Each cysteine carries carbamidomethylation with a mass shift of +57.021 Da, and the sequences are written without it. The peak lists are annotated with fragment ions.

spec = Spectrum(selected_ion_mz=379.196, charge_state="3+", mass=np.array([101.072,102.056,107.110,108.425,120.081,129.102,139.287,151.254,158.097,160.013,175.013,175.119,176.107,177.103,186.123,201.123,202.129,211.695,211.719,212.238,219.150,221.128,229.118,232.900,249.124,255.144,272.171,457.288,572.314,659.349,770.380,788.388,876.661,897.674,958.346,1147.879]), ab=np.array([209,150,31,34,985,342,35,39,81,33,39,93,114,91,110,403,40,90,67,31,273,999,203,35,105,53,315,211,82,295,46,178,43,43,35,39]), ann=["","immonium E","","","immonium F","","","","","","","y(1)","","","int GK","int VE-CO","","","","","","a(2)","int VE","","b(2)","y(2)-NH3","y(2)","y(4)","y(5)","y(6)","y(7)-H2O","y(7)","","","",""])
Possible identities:
#1 TFVESDGKPR 0.99
Modified residues: none
Calculated monoisotopic mass: 1134.5669 Da
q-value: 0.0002
Protein: DUF2147 domain-containing protein (H16_A3181, Q0K6W5)
Position in protein: 66-75
Species: Cupriavidus necator
Precursor neutral mass: 1134.566 Da
Order taken from the database: T1-F2, G7-K8

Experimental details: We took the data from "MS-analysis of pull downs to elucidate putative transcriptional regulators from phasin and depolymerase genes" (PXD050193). Source organism: Cupriavidus necator H16. Sample conditions: strain: Re2058/pCB113 (derived from H16); material: promoter pull-down eluate from crude protein extract; medium: mineral salts medium with canola oil and urea; treatment: promoter DNA pull-down. Proteolytic enzyme: trypsin. Data were collected on Q Exactive HF. Peaks come from MaxQuant's processed lists, in which most multiply charged fragments are given as 1+.